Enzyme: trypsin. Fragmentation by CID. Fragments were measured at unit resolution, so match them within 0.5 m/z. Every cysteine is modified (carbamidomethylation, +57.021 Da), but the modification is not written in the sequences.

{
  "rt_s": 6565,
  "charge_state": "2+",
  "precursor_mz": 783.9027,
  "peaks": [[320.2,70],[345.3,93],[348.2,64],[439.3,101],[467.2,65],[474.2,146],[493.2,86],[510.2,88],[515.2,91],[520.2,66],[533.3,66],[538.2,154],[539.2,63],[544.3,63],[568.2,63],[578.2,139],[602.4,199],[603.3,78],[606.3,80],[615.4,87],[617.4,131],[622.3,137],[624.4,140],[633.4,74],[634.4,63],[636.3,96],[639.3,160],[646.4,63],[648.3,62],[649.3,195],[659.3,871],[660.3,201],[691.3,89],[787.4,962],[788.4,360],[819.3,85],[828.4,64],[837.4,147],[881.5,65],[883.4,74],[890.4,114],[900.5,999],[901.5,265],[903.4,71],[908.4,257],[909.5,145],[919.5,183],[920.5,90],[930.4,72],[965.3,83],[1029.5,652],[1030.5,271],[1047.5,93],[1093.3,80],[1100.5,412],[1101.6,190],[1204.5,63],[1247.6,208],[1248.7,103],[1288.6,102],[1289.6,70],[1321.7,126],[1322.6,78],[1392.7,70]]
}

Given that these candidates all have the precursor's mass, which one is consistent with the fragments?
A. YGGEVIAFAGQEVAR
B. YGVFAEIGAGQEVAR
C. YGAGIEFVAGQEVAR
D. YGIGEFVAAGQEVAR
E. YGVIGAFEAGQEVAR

Candidate B: YGVFAEIGAGQEVAR. Matched b and y ions stand at 12 for A, 20 for B, 10 for C, 14 for D and 15 for E.

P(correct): 99%
Assignments: 320.2 = b3 | 345.3 = y3 | 439.3 = a4 | 467.2 = b4 | 474.2 = y4 | 510.2 = a5 | 515.2 = y10 2+ | 520.2 = b5-H2O | 538.2 = b5 | 539.2 = b5 isotope | 602.4 = y5 | 603.3 = y5 isotope | 615.4 = y12-H2O 2+ | 624.4 = y12 2+ | 639.3 = a6 | 649.3 = b6-H2O | 659.3 = y6 | 660.3 = y6 isotope | 787.4 = y8 | 788.4 = y8 isotope | 819.3 = b8-H2O | 837.4 = b8 | 883.4 = y9-NH3 | 890.4 = b9-H2O | 900.5 = y9 | 901.5 = y9 isotope | 908.4 = b9 | 909.5 = b9 isotope | 1029.5 = y10 | 1030.5 = y10 isotope | 1100.5 = y11 | 1101.6 = y11 isotope | 1204.5 = b12-H2O | 1247.6 = y12 | 1248.7 = y12 isotope | 1321.7 = b13 | 1322.6 = b13 isotope | 1392.7 = b14